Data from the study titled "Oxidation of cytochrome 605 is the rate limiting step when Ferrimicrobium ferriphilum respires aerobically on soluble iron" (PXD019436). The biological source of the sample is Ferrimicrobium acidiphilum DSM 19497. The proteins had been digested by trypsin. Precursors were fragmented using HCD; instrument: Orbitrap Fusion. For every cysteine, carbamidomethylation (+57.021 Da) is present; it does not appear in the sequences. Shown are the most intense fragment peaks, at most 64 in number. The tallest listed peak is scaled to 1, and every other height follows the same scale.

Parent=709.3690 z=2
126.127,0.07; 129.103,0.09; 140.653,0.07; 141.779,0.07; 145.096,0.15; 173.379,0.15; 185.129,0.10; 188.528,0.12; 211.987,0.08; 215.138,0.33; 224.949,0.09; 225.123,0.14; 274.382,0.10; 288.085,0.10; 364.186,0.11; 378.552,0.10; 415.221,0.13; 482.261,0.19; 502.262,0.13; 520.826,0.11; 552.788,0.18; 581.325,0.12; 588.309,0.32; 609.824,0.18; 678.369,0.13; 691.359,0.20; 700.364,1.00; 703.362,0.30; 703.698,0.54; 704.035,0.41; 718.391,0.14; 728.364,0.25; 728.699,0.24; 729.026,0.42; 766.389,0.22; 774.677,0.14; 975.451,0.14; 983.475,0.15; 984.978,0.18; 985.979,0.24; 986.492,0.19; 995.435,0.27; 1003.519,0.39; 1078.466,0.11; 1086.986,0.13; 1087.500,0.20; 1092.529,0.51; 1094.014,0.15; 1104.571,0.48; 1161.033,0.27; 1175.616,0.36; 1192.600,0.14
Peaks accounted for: 482.261 [y4], 581.325 [y5 +V], 718.391 [y6 +H], 1003.519 [y9 +GDL], 502.262 [y9^2], 1104.571 [y10 +T], 552.788 [y10^2], 1175.616 [y11 +A], 588.309 [y11^2], 415.221 [b4], 700.364 [b7 +GDL], 129.103 [y1-18], 986.492 [y9-17], 225.123 [b2-18], 215.138 [a2]
Match: ELATGDLHVFTSK - 99%
Calculated monoisotopic mass: 1416.7249 Da
Mass error: -1.0 ppm
Bonds covered: 6 of 12
Protein: Succinate dehydrogenase flavoprotein subunit (sdhA, A0A0D8FVX5)
Position in protein: 186-198
Peptide ends: one end was not made by the enzyme
Stretches of unproven order: E1-L2, G5-L7, F10-K13